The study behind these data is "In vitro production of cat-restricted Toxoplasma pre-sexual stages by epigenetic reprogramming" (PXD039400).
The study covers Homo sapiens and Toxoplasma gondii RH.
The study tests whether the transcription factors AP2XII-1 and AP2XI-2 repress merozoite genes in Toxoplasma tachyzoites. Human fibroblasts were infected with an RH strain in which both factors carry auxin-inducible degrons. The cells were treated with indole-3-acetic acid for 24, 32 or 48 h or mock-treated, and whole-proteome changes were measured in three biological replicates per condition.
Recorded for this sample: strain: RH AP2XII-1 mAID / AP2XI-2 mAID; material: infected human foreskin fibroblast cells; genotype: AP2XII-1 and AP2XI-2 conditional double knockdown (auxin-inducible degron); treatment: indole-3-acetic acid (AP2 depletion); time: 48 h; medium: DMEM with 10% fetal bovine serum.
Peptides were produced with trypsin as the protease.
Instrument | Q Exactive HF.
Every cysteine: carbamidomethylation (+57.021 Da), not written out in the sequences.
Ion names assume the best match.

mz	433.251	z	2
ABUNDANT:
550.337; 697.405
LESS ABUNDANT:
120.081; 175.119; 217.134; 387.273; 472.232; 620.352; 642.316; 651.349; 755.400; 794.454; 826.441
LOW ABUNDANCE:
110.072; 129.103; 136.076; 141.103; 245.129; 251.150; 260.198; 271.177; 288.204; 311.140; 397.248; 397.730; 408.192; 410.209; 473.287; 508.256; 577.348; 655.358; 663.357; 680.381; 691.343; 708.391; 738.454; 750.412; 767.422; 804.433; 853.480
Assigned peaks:
175.119  y1 +R
288.204  y2 +L
387.273  y3 +V
550.337  y4 +Y
697.405  y5 +F
794.454  y6 +P
397.730  y6^2
271.177  y2-NH3
680.381  y5-NH3
141.103  a2
217.134  int. PF-CO
245.129  int. PF
311.140  int. FY
408.192  int. PFY
410.209  int. FYV
120.081  imm F
136.076  imm Y
Rank 1: APFYVLR
Confidence: 99%
Calculated mass: 864.4858 Da
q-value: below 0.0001
Protein match: FACT complex subunit (BN1205_052330, A0A125YHC5)
Location: 721-727
Species: Toxoplasma gondii
Precursor neutral mass: 864.487 Da